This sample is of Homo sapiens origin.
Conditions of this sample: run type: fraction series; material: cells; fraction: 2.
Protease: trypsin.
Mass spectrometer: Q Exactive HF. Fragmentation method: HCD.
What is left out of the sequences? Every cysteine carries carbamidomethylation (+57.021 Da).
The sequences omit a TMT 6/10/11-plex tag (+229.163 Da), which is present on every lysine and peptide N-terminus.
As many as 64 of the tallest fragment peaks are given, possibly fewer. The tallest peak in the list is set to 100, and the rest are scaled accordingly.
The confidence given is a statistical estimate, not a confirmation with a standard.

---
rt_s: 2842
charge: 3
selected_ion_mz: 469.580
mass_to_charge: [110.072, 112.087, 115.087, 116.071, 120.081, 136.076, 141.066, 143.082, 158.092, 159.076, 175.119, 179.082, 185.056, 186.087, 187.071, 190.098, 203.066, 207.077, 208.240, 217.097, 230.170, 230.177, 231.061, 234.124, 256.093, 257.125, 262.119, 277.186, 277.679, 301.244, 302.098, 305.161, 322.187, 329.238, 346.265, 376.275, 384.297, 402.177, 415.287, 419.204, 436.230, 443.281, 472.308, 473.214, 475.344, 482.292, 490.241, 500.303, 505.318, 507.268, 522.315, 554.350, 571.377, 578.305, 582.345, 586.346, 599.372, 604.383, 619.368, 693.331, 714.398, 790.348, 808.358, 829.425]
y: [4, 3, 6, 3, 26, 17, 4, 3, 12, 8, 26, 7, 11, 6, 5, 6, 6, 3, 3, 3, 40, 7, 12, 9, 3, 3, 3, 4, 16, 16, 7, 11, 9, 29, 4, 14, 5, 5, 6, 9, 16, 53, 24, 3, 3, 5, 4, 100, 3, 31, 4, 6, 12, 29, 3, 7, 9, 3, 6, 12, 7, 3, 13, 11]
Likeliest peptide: VNGVDDAANFR (confident, 99%)
Elemental formula: C57[13C]4H96N17[15N]O20
Calculated mass: 1405.7153 Da
Matched intensity: 79%
Backbone bonds with an ion: 10 of 10
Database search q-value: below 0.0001
Protein's organism: Homo sapiens
Neutral mass: 1405.718 Da
Order not fixed by the main ion series: none
Fragment matches: 112.087 imm R-NH3; 115.087 int. AA-CO; 120.081 imm F; 143.082 int. AA; 158.092 y1-NH3; 159.076 int. DA-CO; 175.119 y1; 186.087 int. AN; 187.071 int. DA; 203.066 int. DD-CO; 230.170 whole tag; 231.061 int. DD; 234.124 int. NF-CO; 257.125 int. AAN; 262.119 int. NF; 301.244 a1; 302.098 int. DDA; 305.161 y2-NH3; 322.187 y2; 329.238 b1; 415.287 a2; 419.204 y3-NH3; 436.230 y3; 443.281 b2; 472.308 a3; 482.292 b3-H2O; 490.241 y4-NH3; 500.303 b3; 507.268 y4; 571.377 a4; 578.305 y5; 582.345 b4-NH3; 599.372 b4; 693.331 y6; 714.398 b5; 790.348 y7-H2O; 808.358 y7; 829.425 b6